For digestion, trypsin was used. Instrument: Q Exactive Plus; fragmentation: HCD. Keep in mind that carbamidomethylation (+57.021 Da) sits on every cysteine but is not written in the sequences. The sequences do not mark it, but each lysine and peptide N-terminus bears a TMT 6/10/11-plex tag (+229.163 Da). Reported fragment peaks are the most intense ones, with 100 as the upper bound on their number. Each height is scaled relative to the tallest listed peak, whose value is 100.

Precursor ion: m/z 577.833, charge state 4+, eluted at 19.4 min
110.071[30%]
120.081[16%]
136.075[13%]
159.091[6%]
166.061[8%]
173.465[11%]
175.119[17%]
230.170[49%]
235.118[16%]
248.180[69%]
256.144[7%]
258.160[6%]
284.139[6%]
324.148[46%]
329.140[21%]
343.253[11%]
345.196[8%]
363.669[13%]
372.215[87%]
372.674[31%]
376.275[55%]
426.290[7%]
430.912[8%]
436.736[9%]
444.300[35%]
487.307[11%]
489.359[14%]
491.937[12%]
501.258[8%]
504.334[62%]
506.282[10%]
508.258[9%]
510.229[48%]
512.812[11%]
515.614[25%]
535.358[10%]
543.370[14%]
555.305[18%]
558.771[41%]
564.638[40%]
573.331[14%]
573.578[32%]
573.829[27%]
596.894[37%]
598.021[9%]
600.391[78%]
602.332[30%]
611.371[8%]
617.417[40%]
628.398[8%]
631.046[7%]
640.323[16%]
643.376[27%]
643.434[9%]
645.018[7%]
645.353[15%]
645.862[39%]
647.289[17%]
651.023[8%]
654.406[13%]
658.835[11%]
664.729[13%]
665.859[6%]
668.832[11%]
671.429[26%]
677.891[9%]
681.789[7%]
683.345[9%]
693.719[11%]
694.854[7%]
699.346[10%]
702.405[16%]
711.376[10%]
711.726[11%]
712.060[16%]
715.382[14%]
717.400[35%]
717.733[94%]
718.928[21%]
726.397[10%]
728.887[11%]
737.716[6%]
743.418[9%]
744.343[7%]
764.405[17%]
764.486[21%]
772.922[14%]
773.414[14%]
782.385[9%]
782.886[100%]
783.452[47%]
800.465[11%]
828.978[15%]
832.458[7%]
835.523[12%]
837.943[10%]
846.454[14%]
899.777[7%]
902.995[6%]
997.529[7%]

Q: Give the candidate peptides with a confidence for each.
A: RELDEEDKAFLQK
Certainty: 99%

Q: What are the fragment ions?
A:
* 376.275 = y1
* 504.334 = y2
* 617.417 = y3
* 764.486 = y4
* 835.523 = y5
* 596.894 = y6 2+
* 654.406 = y7 2+
* 718.928 = y8 2+
* 783.452 = y9 2+
* 258.160 = b2 2+
* 628.398 = b3
* 743.418 = b4
* 372.215 = b4 2+
* 436.736 = b5 2+
* 501.258 = b6 2+
* 558.771 = b7 2+
* 491.937 = b8 3+
* 772.922 = b9 2+
* 515.614 = b9 3+
* 846.454 = b10 2+
* 564.638 = b10 3+
* 902.995 = b11 2+
* 602.332 = b11 3+
* 645.018 = b12 3+
* 487.307 = y2-NH3
* 600.391 = y3-NH3
* 611.371 = b3-NH3
* 726.397 = b4-NH3
* 728.887 = b8-NH3 2+
* 764.405 = b9-NH3 2+
* 837.943 = b10-NH3 2+
* 573.331 = prec-H2O 4+
* 573.578 = prec-NH3 4+
* 120.081 = Imm-F
* 230.170 = whole tag
* 573.829 = prec-NH3 4+ M+1
* 645.353 = b12 3+ M+1

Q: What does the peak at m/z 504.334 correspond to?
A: Identity of m/z 504.334: y2 - the last 2 residues (QK), charge 1+.